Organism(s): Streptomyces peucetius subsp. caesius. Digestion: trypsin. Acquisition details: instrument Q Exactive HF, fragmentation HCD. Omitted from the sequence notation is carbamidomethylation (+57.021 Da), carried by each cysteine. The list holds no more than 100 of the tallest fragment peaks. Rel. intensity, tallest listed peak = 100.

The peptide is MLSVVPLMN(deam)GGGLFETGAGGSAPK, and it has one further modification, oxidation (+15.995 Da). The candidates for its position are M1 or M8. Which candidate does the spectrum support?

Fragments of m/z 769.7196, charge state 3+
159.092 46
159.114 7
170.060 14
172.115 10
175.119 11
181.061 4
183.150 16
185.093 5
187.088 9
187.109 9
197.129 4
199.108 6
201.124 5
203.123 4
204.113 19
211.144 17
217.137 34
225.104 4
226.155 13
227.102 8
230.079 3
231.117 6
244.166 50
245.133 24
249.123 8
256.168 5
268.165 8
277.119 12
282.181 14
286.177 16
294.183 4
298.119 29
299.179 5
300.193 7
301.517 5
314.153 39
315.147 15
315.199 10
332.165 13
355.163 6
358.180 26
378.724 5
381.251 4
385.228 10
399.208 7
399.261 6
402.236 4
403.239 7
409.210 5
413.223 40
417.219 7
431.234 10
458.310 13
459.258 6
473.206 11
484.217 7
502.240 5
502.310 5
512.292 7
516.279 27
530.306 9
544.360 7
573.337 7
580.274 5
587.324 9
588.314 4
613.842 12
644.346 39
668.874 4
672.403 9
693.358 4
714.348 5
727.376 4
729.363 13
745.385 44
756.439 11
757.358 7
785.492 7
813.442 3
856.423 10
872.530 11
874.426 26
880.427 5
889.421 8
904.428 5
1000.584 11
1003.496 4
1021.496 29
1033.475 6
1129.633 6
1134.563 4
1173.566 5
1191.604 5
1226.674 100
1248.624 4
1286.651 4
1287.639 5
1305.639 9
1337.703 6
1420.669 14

b(2)+ at 245.133, b(3)+ at 332.165 and b(4)+ at 431.234 will fit M8 but will not fit M1. Assigned site M8: MLSVVPLM(ox)N(deam)GGGLFETGAGGSAPK.

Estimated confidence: confident, 98%
Marked peaks: 244.166 -> y(2)+ +PK | 315.199 -> y(3)+ +A | 402.236 -> y(4)+ +S | 459.258 -> y(5)+ +G | 516.279 -> y(6)+ +G | 587.324 -> y(7)+ +A | 644.346 -> y(8)+ +G | 745.385 -> y(9)+ +T | 874.426 -> y(10)+ +E | 1021.496 -> y(11)+ +F | 1191.604 -> y(13)+ +GL | 1248.624 -> y(14)+ +G | 1305.639 -> y(15)+ +G | 1420.669 -> y(16)+ +N(deam) | 889.421 -> y(19)++ +PLM(ox) | 245.133 -> b(2)+ +ML | 332.165 -> b(3)+ +S | 431.234 -> b(4)+ +V | 530.306 -> b(5)+ +V | 1173.566 -> b(12)+ | 1286.651 -> b(13)+ +L | 226.155 -> y(2)-H2O+ | 727.376 -> y(9)-H2O+ | 856.423 -> y(10)-H2O+ | 1003.496 -> y(11)-H2O+ | 502.240 -> y(11)-H2O++ | 1287.639 -> y(15)-H2O+ | 880.427 -> y(19)-H2O++ | 314.153 -> b(3)-H2O+ | 413.223 -> b(4)-H2O+ | 512.292 -> b(5)-H2O+ | 217.137 -> a(2)+ | 403.239 -> a(4)+ | 502.310 -> a(5)+ | 159.114 -> internal-SV-CO | 183.150 -> internal-PL-CO | 187.109 -> internal-SV | 197.129 -> internal-VP | 201.124 -> internal-LS | 211.144 -> internal-PL | 230.079 -> internal-N(deam)GG | 249.123 -> internal-FE-CO | 268.165 -> internal-SVV-H2O | 277.119 -> internal-FE | 282.181 -> internal-LSV-H2O | 286.177 -> internal-SVV | 300.193 -> internal-LSV | 358.180 -> internal-PLM(ox) | 399.261 -> internal-LSVV | 473.206 -> internal-PLM(ox)N(deam)